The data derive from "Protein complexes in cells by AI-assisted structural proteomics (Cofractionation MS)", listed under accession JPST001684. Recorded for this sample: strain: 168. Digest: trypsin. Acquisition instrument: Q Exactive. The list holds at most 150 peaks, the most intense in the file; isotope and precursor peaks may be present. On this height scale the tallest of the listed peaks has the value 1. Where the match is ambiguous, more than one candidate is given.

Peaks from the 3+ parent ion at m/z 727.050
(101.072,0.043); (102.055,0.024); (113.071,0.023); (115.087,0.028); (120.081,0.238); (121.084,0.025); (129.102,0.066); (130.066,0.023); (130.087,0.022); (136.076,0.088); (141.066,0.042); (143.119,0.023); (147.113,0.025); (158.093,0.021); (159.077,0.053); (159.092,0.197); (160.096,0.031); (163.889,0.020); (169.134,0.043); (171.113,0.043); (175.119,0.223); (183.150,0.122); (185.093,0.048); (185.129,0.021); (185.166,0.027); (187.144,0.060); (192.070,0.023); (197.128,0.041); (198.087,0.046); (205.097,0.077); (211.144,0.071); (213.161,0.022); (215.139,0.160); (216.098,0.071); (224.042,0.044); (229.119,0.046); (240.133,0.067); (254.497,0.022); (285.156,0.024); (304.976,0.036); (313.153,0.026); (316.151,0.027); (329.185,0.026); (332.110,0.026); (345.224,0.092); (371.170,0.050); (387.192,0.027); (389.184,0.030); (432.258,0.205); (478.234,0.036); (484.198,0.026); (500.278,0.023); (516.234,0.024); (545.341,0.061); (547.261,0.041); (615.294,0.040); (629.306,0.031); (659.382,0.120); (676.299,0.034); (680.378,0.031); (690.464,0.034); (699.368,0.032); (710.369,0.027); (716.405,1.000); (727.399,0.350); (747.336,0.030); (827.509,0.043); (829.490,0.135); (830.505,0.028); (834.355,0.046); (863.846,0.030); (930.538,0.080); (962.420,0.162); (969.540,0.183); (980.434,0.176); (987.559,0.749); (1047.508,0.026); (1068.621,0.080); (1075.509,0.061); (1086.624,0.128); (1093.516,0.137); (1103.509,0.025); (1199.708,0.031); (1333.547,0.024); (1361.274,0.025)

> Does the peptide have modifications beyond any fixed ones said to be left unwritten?
No, none to report.

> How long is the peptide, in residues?
Residues: 22.

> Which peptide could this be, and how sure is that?
1. FGTTASEASQLVGTLGNISGIR: firm, 99%

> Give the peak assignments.
- 175.119: y1
- 345.224: y3
- 432.258: y4
- 545.341: y5
- 659.382: y6
- 716.405: y7
- 829.490: y8
- 930.538: y9
- 987.559: y10
- 1086.624: y11
- 1199.708: y12
- 205.097: b2
- 478.234: b5
- 980.434: b10
- 1093.516: b11
- 158.093: y1-NH3
- 969.540: y10-H2O
- 1068.621: y11-H2O
- 389.184: b4-H2O
- 676.299: b7-H2O
- 747.336: b8-H2O
- 962.420: b10-H2O
- 1075.509: b11-H2O
- 141.066: int GT-H2O
- 143.119: int LG-CO
- 159.077: int GT
- 171.113: int LG
- 185.166: int LV-CO
- 187.144: int TL-CO
- 197.128: int TL-H2O
- 198.087: int SQ-H2O
- 213.161: int LV
- 215.139: int TL
- 216.098: int SQ
- 285.156: int LGN
- 101.072: imm. Q
- 102.055: imm. E
- 120.081: imm. F
- 121.084: imm. F isotope

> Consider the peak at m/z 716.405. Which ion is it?
m/z 716.405 = y7; the last 7 residues (GNISGIR), charge 1+.

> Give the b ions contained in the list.
b2, b5, b10 and b11.